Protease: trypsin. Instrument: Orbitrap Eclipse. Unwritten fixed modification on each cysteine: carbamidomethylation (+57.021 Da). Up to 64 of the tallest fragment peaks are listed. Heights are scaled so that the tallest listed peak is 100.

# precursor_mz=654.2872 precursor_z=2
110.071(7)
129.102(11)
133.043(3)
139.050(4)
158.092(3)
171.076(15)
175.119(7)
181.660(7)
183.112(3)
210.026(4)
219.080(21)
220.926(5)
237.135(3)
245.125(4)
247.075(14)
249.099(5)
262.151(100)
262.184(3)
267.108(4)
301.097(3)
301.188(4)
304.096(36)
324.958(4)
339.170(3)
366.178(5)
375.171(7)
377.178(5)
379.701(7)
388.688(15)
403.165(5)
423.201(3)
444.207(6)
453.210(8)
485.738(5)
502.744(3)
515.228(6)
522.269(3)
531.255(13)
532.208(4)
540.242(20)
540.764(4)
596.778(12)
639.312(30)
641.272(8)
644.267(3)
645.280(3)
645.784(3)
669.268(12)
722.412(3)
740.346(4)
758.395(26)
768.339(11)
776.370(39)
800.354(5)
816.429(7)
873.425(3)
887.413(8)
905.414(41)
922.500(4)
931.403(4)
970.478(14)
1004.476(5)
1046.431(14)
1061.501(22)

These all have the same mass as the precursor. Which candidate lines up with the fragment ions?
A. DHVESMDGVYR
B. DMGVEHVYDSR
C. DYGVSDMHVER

Answer: B, DMGVEHVYDSR. How many b and y ions match? 3 for A, 22 for B and 2 for C.

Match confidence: 0.99
Annotation:
imm H	110.07
y1-NH3	158.09
y1	175.12
a2	219.08
int(HV)	237.14
y2-NH3	245.13
b2	247.08
int(EH-H2O)	249.10
y2	262.15
int(EH)	267.11
b3	304.10
int(VEH)	366.18
a4	375.17
y3	377.18
y6(2+)	388.69
b4	403.17
int(GVEH)	423.20
y7-H2O(2+)	444.21
y7(2+)	453.21
y8(2+)	502.74
int(HVYD)	515.23
y9(2+)	531.26
b5	532.21
y4	540.24
y10(2+)	596.78
y5	639.31
a6	641.27
parent-H2O(2+)	645.28
parent-H2O(2+) 13C	645.78
b6	669.27
a7	740.35
b7	768.34
y6	776.37
y7	905.41
b8	931.40
y8	1004.48
b9	1046.43
y9	1061.50